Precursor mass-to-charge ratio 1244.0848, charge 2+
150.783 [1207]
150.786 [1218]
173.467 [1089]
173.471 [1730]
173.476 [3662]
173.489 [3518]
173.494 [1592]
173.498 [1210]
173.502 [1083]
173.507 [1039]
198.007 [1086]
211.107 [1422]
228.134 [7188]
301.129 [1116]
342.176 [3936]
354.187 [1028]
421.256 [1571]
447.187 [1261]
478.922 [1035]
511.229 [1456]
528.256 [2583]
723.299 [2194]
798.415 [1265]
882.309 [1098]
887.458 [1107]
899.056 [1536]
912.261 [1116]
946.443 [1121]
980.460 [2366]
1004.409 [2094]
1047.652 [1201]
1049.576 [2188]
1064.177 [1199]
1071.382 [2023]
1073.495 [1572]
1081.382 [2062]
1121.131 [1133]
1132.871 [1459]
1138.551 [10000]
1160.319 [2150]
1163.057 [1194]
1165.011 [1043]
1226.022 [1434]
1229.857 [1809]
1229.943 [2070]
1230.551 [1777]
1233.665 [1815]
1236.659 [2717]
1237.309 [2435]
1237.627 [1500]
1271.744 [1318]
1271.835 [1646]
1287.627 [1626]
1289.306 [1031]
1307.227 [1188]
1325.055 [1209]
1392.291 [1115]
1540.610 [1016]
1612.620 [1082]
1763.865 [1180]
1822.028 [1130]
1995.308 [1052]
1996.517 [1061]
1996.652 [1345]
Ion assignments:
1138.551  y9
228.134  b2
342.176  b3
528.256  b4
980.460  y16(2+)
723.299  internal-PYGEFE
1073.495  y17(2+)
421.256  y3
1237.627  y10
511.229  b4-17
211.107  b2-17
798.415  y6
447.187  internal-PYGE
Putative peptide: NLNWPYGEFEVPQDVYDVFR
Match confidence: 90%
Alternatives: none
Modifications: none; Theoretical neutral mass: 2486.1543 Da; Error: +0.3 ppm; Share of listed intensity explained: 33%; Neutral mass: 2486.155 Da; Residues whose order the peaks leave open: N1-L2, P5-E10, P12-D14, V15-D17, V18-R20

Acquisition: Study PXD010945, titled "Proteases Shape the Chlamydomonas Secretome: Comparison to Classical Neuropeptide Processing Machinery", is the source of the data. The material is from Chlamydomonas reinhardtii. The sample: material: soluble secretome of mating gametes; extract: SDS-PAGE gel slice, tryptic digest. Cleaved with trypsin. The mass spectrometer used for acquisition was Orbitrap Fusion.